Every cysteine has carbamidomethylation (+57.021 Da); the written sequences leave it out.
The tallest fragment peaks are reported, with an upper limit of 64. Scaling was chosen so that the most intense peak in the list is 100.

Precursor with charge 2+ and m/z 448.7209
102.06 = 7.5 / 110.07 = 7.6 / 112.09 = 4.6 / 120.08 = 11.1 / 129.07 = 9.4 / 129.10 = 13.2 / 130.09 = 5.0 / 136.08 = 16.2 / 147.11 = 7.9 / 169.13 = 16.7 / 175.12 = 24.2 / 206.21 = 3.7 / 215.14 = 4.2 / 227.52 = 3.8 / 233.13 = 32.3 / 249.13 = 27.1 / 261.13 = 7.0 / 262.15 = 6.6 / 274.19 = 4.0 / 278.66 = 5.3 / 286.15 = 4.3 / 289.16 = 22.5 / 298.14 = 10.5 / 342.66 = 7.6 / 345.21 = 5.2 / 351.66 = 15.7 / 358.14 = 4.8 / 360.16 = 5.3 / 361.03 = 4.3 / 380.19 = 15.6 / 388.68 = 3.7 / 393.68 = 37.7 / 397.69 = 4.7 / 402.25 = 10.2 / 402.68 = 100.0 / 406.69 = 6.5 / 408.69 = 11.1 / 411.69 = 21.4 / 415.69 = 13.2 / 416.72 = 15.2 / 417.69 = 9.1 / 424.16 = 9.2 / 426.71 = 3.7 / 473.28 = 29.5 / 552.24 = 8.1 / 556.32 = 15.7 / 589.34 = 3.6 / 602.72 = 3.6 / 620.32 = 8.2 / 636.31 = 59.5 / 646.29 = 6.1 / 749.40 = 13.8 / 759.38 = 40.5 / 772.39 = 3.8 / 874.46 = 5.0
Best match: M[Oxidation]IM[Dioxidation]ALGGR
Posterior probability: 0.90
Next best: none in contention
Monoisotopic mass: 895.4256 Da
Error: +1.9 ppm
Intensity explained: 31%
Cleavages seen: 6 of 7
Protein match: Mitochondrial inner membrane m-AAA protease component YTA10 (AFG3, P39925)
Position in protein: 610-617
Taxon: Saccharomyces cerevisiae
Labelled peaks:
mz,ion
636.31,y_6+
233.13,a_2+
473.28,y_5+
175.12,y_1+
289.16,y_3+
416.72,parent-CH4SO++
749.40,y_7+
402.25,y_4+
424.16,b_3+
261.13,b_2+
360.16,b_3-CH4SO+
112.09,R-NH3 immonium

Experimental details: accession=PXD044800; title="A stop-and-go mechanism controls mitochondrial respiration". Sample origin: Saccharomyces cerevisiae. Sample conditions: material: mitochondria. Digestion protease: trypsin. The instrument in this experiment was Orbitrap Exploris 480.